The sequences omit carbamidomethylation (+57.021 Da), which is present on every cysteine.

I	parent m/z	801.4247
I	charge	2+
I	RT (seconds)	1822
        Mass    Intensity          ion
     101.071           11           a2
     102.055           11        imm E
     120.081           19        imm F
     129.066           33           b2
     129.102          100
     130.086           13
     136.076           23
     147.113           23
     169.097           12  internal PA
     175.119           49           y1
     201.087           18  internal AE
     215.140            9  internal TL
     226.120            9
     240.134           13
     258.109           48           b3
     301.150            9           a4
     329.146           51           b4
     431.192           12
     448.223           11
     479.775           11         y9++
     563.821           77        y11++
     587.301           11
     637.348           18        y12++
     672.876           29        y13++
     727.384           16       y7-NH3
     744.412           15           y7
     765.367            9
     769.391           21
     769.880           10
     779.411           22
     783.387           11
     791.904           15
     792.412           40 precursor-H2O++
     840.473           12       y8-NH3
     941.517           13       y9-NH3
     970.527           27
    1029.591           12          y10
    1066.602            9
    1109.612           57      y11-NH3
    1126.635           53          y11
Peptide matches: {"GAEAFPATLSPGRTAR": "high, 99%"}
Modifications: none; Chemical formula: C69H112N22O22; Calculated mass: 1600.8322 Da; Bonds covered: 8 of 15; Measured neutral mass: 1600.835 Da; Order taken from the database: G1-A2, T8-L9, S10-A15

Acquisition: Experimental condition: run type: standard. Ion dissociation was performed by HCD. Origin: chemical peptide synthesis.